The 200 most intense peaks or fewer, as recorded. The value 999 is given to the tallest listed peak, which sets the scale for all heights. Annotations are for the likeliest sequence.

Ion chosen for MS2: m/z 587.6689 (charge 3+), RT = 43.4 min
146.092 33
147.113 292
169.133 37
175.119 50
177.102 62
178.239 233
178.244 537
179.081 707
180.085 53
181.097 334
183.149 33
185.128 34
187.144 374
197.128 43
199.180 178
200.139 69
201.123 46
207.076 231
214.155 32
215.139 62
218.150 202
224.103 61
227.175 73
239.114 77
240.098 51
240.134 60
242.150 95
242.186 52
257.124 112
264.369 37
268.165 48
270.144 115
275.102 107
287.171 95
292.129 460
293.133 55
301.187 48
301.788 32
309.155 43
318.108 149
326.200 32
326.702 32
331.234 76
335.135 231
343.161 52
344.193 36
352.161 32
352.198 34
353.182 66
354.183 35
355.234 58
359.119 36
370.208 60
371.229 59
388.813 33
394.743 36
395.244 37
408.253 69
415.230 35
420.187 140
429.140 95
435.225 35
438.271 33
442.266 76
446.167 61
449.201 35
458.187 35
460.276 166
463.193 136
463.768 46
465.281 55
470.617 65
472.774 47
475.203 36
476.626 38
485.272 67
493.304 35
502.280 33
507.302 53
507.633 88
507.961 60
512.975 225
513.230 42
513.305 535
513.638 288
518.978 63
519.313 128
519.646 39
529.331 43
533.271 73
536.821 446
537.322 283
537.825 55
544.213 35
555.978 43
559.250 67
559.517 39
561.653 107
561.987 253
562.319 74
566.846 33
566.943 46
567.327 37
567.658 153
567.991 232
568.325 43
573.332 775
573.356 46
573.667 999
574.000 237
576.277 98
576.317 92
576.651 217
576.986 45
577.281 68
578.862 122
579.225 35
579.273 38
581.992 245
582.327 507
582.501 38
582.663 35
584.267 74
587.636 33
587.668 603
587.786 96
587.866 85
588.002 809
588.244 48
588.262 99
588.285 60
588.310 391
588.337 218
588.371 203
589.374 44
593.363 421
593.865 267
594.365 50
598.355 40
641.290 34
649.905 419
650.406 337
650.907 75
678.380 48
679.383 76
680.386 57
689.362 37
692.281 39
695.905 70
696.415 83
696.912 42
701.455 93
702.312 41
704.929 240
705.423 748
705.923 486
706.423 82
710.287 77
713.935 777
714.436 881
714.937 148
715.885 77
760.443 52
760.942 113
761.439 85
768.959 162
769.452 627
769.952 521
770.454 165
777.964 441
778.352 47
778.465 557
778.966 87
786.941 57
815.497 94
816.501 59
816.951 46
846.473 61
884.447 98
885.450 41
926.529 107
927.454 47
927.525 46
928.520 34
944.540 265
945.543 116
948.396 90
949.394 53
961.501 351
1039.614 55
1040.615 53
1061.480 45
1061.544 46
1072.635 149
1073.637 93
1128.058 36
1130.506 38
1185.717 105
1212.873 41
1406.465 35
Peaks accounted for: 147.11 -> y1 +K, 218.15 -> y2 +A, 331.23 -> y3 +I, 460.28 -> y4 +E, 701.46 -> y6 +LK, 815.50 -> y7 +N, 408.25 -> y7++, 944.54 -> y8 +E, 472.77 -> y8++, 1072.64 -> y9 +K, 536.82 -> y9++, 1185.72 -> y10 +I, 593.36 -> y10++, 649.91 -> y11++ +L, 713.94 -> y12++ +Q, 777.96 -> y13++ +Q, 518.98 -> y13+++, 207.08 -> b1 +[+43.0058]-Y, 335.14 -> b2 +Q, 463.19 -> b3 +Q, 576.28 -> b4 +L, 689.36 -> b5 +I, 715.89 -> b11++, 200.14 -> y2-H2O, 201.12 -> y2-NH3, 442.27 -> y4-H2O, 926.53 -> y8-H2O, 463.77 -> y8-H2O++, 704.93 -> y12-H2O++, 705.42 -> y12-NH3++, 768.96 -> y13-H2O++, 769.45 -> y13-NH3++, 318.11 -> b2-NH3, 446.17 -> b3-NH3, 559.25 -> b4-NH3, 179.08 -> a1, 581.99 -> p-NH3+++, 587.67 -> p+++, 185.13 -> internal-IA, 199.18 -> internal-LI-CO, 214.16 -> internal-QL-CO, 227.18 -> internal-LI, 242.15 -> internal-QL, 242.19 -> internal-IK, 257.12 -> internal-QQ, 355.23 -> internal-QLI, 370.21 -> internal-QQL, 371.23 -> internal-IKE, 485.27 -> internal-IKEN, 180.09 -> a1 iso1, 537.32 -> y9++ iso1, 537.83 -> y9++ iso2, 582.33 -> p-NH3+++ iso1, 582.66 -> p-NH3+++ iso2, 588.00 -> p+++ iso1, 593.87 -> y10++ iso1, 594.37 -> y10++ iso2, 650.41 -> y11++ iso1, 650.91 -> y11++ iso2, 705.92 -> y12-NH3++ iso1, 706.42 -> y12-NH3++ iso2, 714.44 -> y12++ iso1, 714.94 -> y12++ iso2, 769.95 -> y13-NH3++ iso1, 770.45 -> y13-NH3++ iso2, 778.47 -> y13++ iso1, 778.97 -> y13++ iso2, 816.50 -> y7 iso1, 927.53 -> y8-H2O iso1, 928.52 -> y8-H2O iso2, 945.54 -> y8 iso1, 1073.64 -> y9 iso1
Putative peptide: [+43.0058]-YQQLIKENLKEIAK, low

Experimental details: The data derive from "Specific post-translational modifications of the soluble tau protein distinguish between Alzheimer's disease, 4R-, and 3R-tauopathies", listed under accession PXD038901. Organism: Homo sapiens. The sample: material: post mortem brain cortex. The peptides come from proteins digested with trypsin. Run on Orbitrap Fusion Lumos, fragmented with HCD.